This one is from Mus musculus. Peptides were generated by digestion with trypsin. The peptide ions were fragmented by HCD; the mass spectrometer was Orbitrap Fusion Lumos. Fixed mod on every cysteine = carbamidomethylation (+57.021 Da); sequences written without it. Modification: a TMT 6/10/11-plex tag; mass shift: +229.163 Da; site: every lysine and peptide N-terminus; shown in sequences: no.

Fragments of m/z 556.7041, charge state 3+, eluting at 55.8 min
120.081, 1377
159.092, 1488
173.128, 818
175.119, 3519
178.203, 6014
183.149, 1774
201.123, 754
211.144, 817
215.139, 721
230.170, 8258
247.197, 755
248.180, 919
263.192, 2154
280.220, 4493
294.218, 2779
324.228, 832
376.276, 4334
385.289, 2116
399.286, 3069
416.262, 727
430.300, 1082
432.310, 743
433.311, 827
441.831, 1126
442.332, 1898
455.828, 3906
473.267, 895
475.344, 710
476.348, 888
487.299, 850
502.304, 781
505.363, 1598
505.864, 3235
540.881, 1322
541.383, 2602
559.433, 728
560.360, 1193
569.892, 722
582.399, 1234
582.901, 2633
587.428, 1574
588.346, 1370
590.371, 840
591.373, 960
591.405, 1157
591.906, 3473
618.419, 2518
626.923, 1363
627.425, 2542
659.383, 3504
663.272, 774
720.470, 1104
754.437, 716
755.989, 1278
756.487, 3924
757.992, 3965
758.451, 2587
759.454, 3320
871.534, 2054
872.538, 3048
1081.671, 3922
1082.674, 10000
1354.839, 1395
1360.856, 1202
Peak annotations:
y_1	175.119
intact tag	230.170
b_1++	294.218
int. PIL	324.228
b_3++	399.286
y_4	416.262
b_4++	455.828
y_5	487.299
b_5++	505.363
b_6++	540.881
a_1	559.433
b_7-H2O++	582.399
b_1	587.428
y_6	588.346
b_7++	591.405
b_8++	626.923
y_7	659.383
y_8	758.451
y_9	871.534
y_11	1081.671
ID: KPILVATAVAAR (prob. 0.99)
Modifications: only the fixed ones
Chemical formula: C71[13C]8H140N18[15N]2O18
Theoretical neutral mass: 1667.0864 Da
Matched intensity: 34%
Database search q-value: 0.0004
Protein: ATP-dependent RNA helicase DDX3Y (Ddx3y, Q62095)
Protein positions: 491-502
Taxon: Mus musculus